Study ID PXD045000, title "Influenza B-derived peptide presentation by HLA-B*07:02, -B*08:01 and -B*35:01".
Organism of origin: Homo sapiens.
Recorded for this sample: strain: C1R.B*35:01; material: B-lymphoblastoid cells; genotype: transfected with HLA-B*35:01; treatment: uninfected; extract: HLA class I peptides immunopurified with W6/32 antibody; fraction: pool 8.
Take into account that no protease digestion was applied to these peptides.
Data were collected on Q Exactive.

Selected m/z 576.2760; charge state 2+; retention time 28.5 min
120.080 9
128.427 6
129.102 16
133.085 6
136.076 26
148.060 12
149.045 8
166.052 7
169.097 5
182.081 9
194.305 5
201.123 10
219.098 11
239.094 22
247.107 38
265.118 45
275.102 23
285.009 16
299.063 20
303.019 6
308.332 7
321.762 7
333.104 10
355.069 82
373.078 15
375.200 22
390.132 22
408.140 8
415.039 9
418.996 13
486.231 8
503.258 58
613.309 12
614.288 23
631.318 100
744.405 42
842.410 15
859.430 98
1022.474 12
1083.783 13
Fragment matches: [(219.098, "y2 +EA"), (375.200, "y3 +R"), (503.258, "y4 +Q"), (631.318, "y5 +Q"), (744.405, "y6 +L"), (859.430, "y7 +D"), (408.140, "b3 +EYD"), (486.231, "y4-NH3"), (613.309, "y5-H2O"), (614.288, "y5-NH3"), (842.410, "y7-NH3"), (275.102, "b2-H2O"), (390.132, "b3-H2O"), (265.118, "a2"), (136.076, "Imm-Y")]
Suggested sequence: EYDLQQREA, very strong, 99%
Modified residues: none | Precursor error: +10.4 ppm | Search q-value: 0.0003 | Organism: Homo sapiens | Observed mass: 1150.537 Da | Stretches of unproven order: E1-Y2, E8-A9